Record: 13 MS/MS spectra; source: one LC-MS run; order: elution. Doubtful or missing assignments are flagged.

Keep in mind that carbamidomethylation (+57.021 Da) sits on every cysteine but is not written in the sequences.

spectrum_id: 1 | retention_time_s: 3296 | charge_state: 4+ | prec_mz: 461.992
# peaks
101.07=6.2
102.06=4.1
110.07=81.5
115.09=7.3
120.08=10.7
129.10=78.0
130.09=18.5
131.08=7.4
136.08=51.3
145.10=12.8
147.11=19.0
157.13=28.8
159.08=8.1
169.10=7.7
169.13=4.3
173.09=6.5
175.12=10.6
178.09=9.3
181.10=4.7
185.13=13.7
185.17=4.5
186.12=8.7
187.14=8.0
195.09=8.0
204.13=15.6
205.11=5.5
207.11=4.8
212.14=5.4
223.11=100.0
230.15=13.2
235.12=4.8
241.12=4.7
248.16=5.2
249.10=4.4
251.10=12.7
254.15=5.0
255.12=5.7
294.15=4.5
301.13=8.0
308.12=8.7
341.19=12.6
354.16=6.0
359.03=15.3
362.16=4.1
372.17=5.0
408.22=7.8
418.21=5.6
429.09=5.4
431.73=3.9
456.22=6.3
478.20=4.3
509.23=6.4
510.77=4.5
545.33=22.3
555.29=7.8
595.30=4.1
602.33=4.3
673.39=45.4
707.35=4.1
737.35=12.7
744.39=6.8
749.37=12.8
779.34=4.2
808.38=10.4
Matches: no reliable match

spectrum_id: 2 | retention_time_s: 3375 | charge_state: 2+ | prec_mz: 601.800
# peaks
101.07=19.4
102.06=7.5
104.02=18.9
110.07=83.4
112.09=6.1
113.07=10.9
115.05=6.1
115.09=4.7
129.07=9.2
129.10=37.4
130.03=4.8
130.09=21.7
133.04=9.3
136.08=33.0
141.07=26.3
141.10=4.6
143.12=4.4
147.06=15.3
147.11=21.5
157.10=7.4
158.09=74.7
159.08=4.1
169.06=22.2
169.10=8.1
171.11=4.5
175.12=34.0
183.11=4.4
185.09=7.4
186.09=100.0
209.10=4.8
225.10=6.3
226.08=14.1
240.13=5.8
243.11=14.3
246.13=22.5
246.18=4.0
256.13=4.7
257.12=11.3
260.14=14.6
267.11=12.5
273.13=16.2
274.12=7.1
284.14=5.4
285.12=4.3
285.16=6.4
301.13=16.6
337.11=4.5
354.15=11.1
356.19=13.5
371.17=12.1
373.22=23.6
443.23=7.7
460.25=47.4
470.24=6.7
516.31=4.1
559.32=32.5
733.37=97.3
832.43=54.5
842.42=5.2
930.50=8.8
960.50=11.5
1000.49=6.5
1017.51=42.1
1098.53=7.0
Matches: no reliable match

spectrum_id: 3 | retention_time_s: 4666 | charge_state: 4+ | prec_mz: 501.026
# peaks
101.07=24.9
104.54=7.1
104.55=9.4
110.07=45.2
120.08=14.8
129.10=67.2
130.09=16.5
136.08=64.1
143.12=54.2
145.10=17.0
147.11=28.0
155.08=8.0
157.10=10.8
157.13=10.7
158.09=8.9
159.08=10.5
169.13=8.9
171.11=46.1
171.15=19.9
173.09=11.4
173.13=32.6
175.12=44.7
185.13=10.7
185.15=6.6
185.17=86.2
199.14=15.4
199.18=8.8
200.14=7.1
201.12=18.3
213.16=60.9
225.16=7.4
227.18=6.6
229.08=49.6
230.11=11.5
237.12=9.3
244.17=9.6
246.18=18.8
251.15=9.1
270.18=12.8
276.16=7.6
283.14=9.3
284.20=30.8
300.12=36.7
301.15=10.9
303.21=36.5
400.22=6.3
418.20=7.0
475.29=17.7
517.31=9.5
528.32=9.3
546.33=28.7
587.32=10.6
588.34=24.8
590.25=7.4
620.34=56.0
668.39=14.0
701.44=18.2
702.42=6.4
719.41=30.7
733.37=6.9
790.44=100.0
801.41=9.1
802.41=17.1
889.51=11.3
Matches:
- VAVLHDKQTYGSGVATQVK [highly likely, 90%]
Formula: C88H145N25O28
Cleavages seen: 7 of 18
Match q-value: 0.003
From protein: Leucine-specific-binding protein LivK (L490_2724, A0ABR4RJF3)
Protein positions: 168-186
Species: Bordetella bronchiseptica
Peaks accounted for: 101.07 Imm-Q, 110.07 Imm-H, 129.10 y1-H2O, 130.09 y1-NH3, 136.08 Imm-Y, 143.12 a2, 147.11 y1, 171.11 b2, 246.18 y2, 270.18 b3, 283.14 internal ATQ-H2O, 284.20 internal AVL, 301.15 internal ATQ, 400.22 internal VATQ, 475.29 y4, 528.32 y5-H2O, 546.33 y5, 702.42 y7

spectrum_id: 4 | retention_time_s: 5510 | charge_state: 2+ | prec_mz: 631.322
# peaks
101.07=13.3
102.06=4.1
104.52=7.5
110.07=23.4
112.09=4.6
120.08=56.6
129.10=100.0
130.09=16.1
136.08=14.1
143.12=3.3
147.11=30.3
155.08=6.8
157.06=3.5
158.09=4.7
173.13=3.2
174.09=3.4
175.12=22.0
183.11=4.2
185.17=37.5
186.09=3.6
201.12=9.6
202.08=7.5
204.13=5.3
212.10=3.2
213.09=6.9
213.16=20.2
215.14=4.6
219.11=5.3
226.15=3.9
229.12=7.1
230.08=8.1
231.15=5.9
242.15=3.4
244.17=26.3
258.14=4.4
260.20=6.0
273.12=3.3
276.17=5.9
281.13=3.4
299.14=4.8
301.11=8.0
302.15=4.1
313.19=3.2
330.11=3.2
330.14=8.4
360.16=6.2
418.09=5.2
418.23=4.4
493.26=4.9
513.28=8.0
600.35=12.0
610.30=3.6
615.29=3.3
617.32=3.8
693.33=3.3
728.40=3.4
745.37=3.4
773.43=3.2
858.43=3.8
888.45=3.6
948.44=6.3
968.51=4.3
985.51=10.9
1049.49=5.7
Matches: not identified

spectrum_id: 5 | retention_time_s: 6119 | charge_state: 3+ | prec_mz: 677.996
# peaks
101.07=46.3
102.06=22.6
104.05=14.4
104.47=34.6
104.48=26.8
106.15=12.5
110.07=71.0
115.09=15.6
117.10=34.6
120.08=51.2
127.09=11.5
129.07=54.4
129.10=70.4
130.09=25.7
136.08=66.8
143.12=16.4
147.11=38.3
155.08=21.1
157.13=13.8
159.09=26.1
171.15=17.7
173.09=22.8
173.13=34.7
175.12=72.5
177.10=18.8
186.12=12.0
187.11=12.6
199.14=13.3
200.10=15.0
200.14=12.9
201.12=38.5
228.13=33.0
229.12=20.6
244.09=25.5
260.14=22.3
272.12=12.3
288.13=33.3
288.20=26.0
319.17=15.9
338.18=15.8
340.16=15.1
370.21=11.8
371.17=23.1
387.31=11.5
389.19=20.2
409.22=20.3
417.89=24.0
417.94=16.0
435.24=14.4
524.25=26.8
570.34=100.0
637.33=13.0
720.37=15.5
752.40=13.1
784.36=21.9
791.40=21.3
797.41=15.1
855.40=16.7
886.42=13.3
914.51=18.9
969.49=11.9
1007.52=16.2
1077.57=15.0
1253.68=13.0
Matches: no confident match

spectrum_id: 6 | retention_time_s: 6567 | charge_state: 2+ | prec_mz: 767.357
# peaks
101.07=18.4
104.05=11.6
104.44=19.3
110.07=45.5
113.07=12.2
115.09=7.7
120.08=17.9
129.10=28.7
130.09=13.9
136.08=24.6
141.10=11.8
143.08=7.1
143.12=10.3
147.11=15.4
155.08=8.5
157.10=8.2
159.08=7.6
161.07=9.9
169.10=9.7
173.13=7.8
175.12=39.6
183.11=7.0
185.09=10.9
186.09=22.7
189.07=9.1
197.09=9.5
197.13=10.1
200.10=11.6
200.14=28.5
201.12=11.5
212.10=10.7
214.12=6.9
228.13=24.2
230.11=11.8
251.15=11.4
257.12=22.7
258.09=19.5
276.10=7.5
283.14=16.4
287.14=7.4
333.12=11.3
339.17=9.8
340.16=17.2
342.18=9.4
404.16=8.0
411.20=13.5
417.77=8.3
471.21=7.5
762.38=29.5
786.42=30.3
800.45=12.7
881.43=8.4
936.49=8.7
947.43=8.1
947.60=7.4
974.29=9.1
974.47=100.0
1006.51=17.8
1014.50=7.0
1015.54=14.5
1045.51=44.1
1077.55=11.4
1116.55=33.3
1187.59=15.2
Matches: no reliable match

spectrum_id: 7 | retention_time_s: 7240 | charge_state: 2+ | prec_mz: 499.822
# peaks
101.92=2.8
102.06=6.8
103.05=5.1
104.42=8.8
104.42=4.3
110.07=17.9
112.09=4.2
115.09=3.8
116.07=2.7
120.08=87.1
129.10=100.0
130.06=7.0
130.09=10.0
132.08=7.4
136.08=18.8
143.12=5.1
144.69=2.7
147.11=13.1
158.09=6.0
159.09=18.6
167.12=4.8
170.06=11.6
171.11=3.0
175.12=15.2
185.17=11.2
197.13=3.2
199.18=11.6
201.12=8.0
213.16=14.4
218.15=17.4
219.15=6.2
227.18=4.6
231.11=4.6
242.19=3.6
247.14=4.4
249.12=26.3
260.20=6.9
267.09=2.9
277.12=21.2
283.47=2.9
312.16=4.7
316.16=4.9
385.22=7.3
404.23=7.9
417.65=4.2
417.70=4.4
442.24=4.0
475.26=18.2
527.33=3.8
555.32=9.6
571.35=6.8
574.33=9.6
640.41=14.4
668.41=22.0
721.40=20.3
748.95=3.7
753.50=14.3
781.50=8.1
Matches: unknown

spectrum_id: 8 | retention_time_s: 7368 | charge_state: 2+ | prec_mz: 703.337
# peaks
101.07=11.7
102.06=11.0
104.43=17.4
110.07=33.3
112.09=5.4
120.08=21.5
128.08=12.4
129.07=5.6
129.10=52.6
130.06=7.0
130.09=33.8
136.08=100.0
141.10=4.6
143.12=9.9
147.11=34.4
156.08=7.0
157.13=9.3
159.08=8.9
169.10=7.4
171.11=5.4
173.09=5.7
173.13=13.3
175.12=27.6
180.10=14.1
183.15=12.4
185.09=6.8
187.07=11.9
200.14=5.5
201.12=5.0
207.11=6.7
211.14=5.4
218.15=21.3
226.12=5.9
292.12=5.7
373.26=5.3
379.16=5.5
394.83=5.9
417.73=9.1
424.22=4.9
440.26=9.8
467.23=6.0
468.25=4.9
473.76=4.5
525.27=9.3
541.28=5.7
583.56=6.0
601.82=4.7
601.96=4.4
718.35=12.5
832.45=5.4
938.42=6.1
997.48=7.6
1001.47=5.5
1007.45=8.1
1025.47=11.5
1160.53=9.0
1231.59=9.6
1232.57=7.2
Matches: unidentified

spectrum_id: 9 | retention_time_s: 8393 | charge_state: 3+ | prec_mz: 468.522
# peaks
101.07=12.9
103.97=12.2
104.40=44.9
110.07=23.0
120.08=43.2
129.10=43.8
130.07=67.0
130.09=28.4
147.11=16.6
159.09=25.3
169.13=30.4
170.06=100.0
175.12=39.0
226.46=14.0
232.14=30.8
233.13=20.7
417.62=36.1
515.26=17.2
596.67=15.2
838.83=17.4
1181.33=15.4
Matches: unassigned

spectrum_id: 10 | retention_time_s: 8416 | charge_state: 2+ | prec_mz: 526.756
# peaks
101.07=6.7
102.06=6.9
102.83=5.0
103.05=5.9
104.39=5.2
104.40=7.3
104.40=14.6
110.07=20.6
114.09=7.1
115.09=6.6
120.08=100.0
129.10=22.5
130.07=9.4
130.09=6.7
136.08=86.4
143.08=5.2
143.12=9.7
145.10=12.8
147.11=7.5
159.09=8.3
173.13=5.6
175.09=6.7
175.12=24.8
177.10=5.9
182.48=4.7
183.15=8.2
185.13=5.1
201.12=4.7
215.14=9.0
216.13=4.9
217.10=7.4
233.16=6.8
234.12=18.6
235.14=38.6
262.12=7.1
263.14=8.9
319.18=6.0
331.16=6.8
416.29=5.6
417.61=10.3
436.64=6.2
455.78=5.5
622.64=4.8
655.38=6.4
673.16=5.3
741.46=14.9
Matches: none found

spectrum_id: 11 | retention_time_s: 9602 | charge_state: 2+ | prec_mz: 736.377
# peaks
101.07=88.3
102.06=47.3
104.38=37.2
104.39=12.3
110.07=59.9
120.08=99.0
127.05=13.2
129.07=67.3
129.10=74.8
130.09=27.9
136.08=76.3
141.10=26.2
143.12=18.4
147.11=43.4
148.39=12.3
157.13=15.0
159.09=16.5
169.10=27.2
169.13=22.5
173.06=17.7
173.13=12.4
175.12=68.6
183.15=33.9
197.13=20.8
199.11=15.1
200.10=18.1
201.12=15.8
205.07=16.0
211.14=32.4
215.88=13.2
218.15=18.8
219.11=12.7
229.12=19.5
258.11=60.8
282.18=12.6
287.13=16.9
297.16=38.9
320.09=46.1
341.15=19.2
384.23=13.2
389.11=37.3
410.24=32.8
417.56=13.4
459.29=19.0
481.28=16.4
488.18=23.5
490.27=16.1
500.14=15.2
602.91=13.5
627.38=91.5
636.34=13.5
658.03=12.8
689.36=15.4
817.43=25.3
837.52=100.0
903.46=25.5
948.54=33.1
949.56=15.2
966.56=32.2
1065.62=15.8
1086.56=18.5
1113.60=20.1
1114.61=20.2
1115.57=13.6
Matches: none found

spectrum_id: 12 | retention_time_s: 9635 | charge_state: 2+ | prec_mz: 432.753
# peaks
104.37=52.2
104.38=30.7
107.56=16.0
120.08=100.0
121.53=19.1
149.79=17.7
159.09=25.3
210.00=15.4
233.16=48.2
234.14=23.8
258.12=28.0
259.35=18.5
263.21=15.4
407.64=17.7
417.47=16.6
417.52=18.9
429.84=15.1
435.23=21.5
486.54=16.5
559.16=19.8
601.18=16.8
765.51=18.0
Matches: no confident match

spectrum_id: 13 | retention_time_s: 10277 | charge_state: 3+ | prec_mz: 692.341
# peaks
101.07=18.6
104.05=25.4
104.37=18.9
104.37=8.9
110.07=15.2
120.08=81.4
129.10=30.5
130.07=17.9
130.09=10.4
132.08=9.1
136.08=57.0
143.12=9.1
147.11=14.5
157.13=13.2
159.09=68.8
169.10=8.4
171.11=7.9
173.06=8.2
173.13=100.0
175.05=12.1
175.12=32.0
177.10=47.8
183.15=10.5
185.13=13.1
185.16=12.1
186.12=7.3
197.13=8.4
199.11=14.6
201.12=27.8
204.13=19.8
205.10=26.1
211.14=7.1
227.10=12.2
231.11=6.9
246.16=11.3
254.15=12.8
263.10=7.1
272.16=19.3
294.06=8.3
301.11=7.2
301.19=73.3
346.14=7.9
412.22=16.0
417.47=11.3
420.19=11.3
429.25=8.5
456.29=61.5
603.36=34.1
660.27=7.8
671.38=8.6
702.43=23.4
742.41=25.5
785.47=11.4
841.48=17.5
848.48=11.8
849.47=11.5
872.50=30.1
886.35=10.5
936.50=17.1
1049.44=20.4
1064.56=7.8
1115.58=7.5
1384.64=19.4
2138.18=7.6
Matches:
- MGNGKGNPEYWVAEIQPGK [highly likely, 90%]
Formula: C92H139N25O28S
Cleavages seen: 7 of 18
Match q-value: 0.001
From protein: Large ribosomal subunit protein uL16 (rplP, Q7WRB8)
Protein positions: 83-101
Species: Bordetella bronchiseptica
Peaks accounted for: 101.07 Imm-Q, 104.05 Imm-M, 129.10 y1-H2O, 130.09 y1-NH3, 136.08 Imm-Y, 147.11 y1, 159.09 Imm-W, 186.12 y2-H2O, 204.13 y2, 301.19 y3, 412.22 y4-NH3, 429.25 y4, 671.38 y6, 742.41 y7, 841.48 y8

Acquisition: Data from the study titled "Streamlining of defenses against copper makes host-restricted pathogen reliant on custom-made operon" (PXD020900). Taxonomy: Bordetella bronchiseptica. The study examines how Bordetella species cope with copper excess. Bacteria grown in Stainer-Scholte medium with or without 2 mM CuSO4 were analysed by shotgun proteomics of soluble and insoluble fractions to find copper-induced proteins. Sample conditions: material: cells; medium: Stainer-Scholte medium. Cleaved with trypsin. Instrument | Q Exactive.